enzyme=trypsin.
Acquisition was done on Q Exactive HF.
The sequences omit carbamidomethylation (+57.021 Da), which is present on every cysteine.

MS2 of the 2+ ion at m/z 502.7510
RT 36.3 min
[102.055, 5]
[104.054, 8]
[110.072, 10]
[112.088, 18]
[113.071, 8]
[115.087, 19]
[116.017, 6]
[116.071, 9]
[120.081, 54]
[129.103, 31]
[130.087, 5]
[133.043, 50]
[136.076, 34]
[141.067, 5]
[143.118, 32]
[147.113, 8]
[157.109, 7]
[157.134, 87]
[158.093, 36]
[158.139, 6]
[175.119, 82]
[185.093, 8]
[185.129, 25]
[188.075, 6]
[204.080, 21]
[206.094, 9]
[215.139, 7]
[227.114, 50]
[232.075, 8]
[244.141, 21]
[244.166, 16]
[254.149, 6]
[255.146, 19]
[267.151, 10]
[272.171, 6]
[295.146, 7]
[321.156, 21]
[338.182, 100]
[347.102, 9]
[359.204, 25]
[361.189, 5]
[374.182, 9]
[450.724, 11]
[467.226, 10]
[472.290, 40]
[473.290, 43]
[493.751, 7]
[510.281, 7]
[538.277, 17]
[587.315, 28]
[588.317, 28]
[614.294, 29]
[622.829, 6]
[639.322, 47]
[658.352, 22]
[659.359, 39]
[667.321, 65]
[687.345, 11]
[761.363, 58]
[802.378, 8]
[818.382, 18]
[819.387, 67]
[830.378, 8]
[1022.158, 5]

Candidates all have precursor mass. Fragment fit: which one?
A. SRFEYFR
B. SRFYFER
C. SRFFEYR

Answer C: SRFFEYR. Totals of matched b and y ions: 5 for A, 5 for B and 9 for C.

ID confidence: 99%
Peak assignments: y1 (175.119); y2 (338.182); y3 (467.226); y4 (614.294); y5 (761.363); b2 (244.141); b4 (538.277); b5 (667.321); b6 (830.378); y1-H2O (157.109); y1-NH3 (158.093); y2-NH3 (321.156); y6-NH3++ (450.724); b2-NH3 (227.114); b3-NH3 (374.182); a4 (510.281); a5 (639.322); p-H2O++ (493.751); int FF-CO (267.151); int FF (295.146); imm(E) (102.055); imm(R-NH3) (112.088); imm(F) (120.081); imm(Y) (136.076)